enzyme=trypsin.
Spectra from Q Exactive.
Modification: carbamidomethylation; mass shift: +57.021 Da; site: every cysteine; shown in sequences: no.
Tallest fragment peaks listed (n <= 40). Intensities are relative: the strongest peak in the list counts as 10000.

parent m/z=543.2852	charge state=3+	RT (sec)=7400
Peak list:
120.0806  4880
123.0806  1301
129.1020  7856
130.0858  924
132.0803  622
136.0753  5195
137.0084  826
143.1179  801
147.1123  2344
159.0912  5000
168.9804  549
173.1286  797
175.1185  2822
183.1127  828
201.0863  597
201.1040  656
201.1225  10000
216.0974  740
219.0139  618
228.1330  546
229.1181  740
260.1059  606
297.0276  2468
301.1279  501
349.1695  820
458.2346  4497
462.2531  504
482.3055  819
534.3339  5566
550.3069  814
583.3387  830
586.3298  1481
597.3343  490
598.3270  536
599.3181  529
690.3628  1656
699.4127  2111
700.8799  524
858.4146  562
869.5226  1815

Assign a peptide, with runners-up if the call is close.
DIWNTEGILKPADR
P(correct): 99%

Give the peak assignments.
159.0912 W immonium | 175.1185 y1 | 201.1225 a2 | 229.1181 b2 | 458.2346 y4 | 550.3069 y10 2+ | 586.3298 y5 | 598.3270 y11-H2O 2+ | 699.4127 y6 | 869.5226 y8

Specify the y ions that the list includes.
y1, y4, y5, y6, y8 and y10.

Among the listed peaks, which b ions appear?
b2.